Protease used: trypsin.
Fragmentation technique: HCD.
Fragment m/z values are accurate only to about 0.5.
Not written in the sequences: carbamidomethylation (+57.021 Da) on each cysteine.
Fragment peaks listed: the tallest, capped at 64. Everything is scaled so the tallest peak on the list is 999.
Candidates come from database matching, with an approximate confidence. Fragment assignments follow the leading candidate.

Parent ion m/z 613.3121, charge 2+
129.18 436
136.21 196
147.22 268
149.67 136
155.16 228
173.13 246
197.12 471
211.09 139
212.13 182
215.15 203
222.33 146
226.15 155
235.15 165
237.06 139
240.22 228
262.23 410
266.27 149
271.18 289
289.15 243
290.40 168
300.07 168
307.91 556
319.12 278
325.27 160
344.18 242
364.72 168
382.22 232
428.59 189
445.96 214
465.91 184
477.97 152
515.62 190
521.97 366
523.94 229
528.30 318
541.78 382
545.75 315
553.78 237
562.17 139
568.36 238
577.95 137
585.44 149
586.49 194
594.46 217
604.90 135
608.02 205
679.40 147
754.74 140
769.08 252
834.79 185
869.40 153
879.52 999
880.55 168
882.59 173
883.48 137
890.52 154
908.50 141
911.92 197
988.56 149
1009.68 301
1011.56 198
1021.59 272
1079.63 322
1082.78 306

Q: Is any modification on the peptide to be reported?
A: Yes. To report: acetylation on the N-terminus.

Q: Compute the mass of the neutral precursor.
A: 1224.610 Da, the result of (m/z minus 1.00728) times 2.

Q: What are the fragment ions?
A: {"y1-18": 129.18, "y1": 147.22, "b2-18": 197.12, "b2": 215.15, "y2": 262.23, "b5(2+)": 307.91, "y3": 319.12, "b3": 344.18, "y10(2+)": 541.78, "y8": 882.59, "b8-17": 890.52, "y9": 1011.56, "b10": 1079.63, "y10": 1082.78}

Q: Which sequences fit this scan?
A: [Acetyl]-TAENRPPVGDK, 0.99